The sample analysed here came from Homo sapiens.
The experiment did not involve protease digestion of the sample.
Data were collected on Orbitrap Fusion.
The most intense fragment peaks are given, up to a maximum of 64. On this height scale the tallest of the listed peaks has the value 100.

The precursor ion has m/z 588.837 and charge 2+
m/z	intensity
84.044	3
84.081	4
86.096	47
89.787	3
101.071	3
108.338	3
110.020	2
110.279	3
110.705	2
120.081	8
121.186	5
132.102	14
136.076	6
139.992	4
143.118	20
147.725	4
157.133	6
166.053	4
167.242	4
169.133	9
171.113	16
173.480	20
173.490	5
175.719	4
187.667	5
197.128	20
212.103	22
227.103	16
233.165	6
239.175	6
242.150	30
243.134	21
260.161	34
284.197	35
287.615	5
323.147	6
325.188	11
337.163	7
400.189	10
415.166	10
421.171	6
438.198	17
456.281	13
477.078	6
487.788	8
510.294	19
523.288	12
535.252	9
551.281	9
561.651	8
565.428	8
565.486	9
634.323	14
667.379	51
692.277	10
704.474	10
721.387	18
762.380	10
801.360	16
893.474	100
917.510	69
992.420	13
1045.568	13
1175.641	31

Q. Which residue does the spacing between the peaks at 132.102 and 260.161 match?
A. The gap amounts to 128.059; the matching residue is glutamine (Q) at residue mass 128.059.

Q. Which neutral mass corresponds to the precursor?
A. Neutral mass: 1175.659 Da; formula: (m/z − 1.00728) × 2.

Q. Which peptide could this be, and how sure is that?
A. GLLPEPNPVQI
ID confidence: confident
Could also be: nothing close

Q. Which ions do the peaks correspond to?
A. 84.04 is imm(E-H2O), 86.10 is imm(L/I), 101.07 is imm(Q), 132.10 is y1, 143.12 is a2, 169.13 is internal-PV-CO, 171.11 is b2, 197.13 is internal-PV, 212.10 is internal-PN, 227.10 is internal-PE, 242.15 is y2-H2O, 243.13 is y2-NH3, 260.16 is y2, 284.20 is b3, 325.19 is internal-PVQ, 438.20 is internal-PEPN, 456.28 is y4, 510.29 is b5, 535.25 is internal-PEPNP, 634.32 is internal-PEPNPV, 667.38 is y6, 721.39 is b7, 893.47 is y8, 917.51 is b9, 1045.57 is b10

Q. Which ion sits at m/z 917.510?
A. m/z 917.510 is due to b9, that is, the first 9 residues (GLLPEPNPV), charge 1+.

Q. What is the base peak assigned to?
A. The peak at m/z 893.474 belongs to y8, i.e. the last 8 residues (PEPNPVQI), charge 1+.